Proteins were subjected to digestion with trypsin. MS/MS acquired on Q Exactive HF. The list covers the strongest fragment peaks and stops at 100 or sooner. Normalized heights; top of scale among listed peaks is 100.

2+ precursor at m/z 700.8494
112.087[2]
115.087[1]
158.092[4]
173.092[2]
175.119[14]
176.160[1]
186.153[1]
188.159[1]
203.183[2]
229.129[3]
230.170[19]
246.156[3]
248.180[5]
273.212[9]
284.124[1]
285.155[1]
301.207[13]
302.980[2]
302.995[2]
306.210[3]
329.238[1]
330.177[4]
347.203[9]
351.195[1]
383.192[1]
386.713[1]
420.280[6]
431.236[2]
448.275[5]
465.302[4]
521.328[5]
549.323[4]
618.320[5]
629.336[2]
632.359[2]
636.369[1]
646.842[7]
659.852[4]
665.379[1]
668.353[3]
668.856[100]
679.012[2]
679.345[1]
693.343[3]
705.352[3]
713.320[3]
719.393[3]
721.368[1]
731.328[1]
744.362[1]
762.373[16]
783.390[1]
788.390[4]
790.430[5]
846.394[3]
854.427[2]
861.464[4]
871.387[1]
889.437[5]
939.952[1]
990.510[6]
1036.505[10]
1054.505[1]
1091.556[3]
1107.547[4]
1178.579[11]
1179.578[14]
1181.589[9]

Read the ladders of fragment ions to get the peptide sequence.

The precursor is at m/z 700.8494, its charge is 2+, and its neutral mass is 1399.684 Da.

The y series goes from the C-terminus, and its starting value is water plus a proton (19.018):
y1 175.119: +156.101 = R
y2 246.156: +71.037 = A
y3 347.203: +101.047 = T
y? 618.320: +271.117 = a gap (could be D + R, in either order)
y? 705.352: +87.032 = S
Going from the last y ion to the whole peptide (MH+): 695.34 = a gap, left open

b series | from N-terminus | start H+ (1.007):
b1 301.207: +300.200 = A with the terminal +229.16
b2 448.275: +147.068 = F
b3 549.323: +101.048 = T
b5 783.390: +234.067 = a gap (could be C + M, or M(+15.99) + S, in either order)
b6 854.427: +71.037 = A
b8 1054.505: +200.078 = a gap (could be A + E, or C + P, in either order)
MH+ - H2O - last b ion: 328.18 = a gap, left open

From b 549.323, y 705.352 and the neutral mass: 147.02 = M(+15.99)

Putting the steps together: (+229.16)-AFTM(+15.99)SA[gap 200.078]TAR. This is not a full sequence.

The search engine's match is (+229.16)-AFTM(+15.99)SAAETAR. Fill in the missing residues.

AE accounts for the 200.078 gap (calc. 200.080).
Calculated mass 1399.697 Da; observed 1399.684 Da.

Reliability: almost certain
Fragment ions:
  112.087 imm R-NH3
  158.092 y1-NH3
  175.119 y1
  229.129 y2-NH3
  230.170 intact tag
  246.156 y2
  273.212 a1
  301.207 b1
  330.177 y3-NH3
  347.203 y3
  420.280 a2
  448.275 b2
  521.328 a3
  549.323 b3
  618.320 y6
  632.359 b4-CH4SO
  668.856 precursor-CH4SO^2
  705.352 y7
  719.393 b5-CH4SO
  783.390 b5
  788.390 y8-CH4SO
  790.430 b6-CH4SO
  854.427 b6
  861.464 b7-CH4SO
  889.437 y9-CH4SO
  990.510 b8-CH4SO
  1036.505 b8-H2O
  1054.505 b8
  1091.556 b9-CH4SO